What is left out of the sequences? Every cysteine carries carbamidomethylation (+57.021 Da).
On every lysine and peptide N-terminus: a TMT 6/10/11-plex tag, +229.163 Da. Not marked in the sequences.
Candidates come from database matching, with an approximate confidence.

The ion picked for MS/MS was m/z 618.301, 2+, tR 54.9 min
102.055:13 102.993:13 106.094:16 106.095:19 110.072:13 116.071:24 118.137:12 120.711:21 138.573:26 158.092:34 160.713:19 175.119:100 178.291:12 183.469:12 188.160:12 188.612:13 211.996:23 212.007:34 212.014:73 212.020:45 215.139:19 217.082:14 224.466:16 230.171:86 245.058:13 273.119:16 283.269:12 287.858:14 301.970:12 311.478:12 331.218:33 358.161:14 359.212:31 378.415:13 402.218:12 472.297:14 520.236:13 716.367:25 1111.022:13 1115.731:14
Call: EIEDETDR
Match confidence: very likely, 90%
Modifications: only the fixed ones | Intensity explained: 41% | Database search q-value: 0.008
Labelled peaks:
E immonium 102.055
y1-NH3 158.092
y1 175.119
whole tag 230.171
y2-NH3 273.119
a1 331.218
int(IED) 358.161
b1 359.212
b2 472.297
y4 520.236
b4 716.367

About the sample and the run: Taxon: Drosophila melanogaster. Conditions of this sample: material: whole embryos; time: 3-5 h after egg laying (post-MZT); extract: iPOND streptavidin pull-down of EdU-labelled nascent chromatin; multiplexed conditions: EdU pulse and thymidine chase replicates. Protease used: trypsin. Fragment ions were generated by HCD.